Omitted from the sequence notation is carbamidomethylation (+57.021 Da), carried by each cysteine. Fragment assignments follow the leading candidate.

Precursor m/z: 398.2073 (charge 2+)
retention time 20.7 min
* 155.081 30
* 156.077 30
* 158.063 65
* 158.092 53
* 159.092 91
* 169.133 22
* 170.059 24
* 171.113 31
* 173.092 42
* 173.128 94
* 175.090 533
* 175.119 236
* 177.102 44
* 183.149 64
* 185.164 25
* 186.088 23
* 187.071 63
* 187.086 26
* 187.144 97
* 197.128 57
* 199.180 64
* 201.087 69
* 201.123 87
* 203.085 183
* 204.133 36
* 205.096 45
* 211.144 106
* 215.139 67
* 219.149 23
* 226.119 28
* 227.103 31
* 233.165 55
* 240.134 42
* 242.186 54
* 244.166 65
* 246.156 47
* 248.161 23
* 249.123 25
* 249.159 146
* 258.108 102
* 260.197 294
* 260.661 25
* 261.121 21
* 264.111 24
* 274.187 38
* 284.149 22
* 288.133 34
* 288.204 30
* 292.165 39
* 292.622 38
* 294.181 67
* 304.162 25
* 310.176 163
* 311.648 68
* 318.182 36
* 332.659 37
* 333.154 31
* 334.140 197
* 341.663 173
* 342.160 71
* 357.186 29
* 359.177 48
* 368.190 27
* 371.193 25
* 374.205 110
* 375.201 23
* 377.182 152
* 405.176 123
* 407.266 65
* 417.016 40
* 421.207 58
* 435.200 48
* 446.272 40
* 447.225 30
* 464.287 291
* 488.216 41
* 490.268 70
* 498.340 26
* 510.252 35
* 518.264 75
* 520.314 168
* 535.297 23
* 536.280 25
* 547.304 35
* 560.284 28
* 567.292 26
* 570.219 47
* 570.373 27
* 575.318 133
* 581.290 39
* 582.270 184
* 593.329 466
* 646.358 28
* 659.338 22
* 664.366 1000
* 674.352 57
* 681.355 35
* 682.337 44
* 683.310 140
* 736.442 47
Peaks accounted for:
ion	m/z
y2 +LK	260.197
y3 +F	407.266
y4 +G	464.287
y5 +E	593.329
y6 +A	664.366
b2 +MA	203.085
y2-18	242.186
y5-18	575.318
y6-18	646.358
a2	175.090
internal AEG	258.108
internal GFL	318.182
internal EGF	334.140
internal AEGF	405.176
internal EGFL	447.225
Shortlist:
1. MAEGFLK (80%)

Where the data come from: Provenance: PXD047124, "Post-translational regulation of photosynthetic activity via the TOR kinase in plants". In terms of species, the sample is from Nicotiana benthamiana. For digestion, trypsin was used. Recorded with HCD fragmentation (instrument: Q Exactive).